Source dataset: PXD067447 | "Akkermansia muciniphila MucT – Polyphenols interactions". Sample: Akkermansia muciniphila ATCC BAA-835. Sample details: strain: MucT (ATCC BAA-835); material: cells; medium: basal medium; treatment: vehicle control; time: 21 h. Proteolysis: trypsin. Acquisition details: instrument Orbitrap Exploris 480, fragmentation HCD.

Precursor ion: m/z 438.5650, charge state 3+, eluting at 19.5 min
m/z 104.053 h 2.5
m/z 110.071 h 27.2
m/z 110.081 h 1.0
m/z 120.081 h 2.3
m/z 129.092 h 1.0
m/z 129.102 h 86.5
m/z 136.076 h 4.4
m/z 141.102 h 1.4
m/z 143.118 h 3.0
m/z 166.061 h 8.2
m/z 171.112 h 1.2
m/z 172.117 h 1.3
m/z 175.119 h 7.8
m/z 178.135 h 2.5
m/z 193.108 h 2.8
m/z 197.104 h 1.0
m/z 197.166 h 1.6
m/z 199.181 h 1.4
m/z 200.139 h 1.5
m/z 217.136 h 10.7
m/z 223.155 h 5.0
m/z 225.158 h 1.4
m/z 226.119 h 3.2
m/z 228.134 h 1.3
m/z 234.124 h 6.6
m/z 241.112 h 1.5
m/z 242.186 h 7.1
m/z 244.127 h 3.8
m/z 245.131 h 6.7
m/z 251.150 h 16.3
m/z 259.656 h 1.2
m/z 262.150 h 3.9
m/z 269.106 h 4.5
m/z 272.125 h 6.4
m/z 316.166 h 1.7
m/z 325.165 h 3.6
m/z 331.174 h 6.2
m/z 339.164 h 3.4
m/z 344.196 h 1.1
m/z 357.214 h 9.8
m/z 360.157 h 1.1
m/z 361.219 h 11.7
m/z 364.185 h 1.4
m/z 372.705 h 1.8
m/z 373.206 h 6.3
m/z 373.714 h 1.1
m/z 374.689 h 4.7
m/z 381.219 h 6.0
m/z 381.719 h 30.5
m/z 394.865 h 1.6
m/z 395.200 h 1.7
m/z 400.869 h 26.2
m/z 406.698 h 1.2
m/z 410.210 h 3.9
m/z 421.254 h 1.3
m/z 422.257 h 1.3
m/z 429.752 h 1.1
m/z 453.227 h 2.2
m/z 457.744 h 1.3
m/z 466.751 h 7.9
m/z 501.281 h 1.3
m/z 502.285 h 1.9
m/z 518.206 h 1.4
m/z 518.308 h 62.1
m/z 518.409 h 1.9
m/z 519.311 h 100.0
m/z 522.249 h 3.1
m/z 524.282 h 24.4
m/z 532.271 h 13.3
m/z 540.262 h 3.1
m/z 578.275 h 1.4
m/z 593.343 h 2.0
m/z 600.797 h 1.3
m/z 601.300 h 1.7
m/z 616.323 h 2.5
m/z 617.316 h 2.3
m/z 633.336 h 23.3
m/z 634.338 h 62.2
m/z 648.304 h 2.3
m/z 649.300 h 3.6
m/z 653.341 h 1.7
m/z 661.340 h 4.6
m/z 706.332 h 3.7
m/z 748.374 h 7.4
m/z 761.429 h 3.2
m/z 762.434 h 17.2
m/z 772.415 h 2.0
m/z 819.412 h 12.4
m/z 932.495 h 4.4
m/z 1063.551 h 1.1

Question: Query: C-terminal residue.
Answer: Residue: arginine (R).

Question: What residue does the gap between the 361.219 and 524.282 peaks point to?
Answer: With a residue mass of 163.063, tyrosine (Y) matches the gap of 163.063.

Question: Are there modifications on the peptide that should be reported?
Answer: Modifications to report: none.

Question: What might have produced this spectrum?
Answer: LHMLASHYVSR, 0.99

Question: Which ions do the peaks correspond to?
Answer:
  104.053 immonium M
  110.071 immonium H
  136.076 immonium Y
  175.119 y1
  223.155 a2
  251.150 b2
  262.150 y2
  316.166 internal MLA
  331.174 y5++
  344.196 y3-NH3
  361.219 y3
  364.185 b3-H2O
  374.689 y6++
  400.869 y10+++
  410.210 y7++
  453.227 internal HMLA
  457.744 y8-H2O++
  466.751 y8++
  524.282 y4
  532.271 y9++
  600.797 y10++
  601.300 y10++ M+1
  653.341 b6
  661.340 y5
  748.374 y6
  819.412 y7
  932.495 y8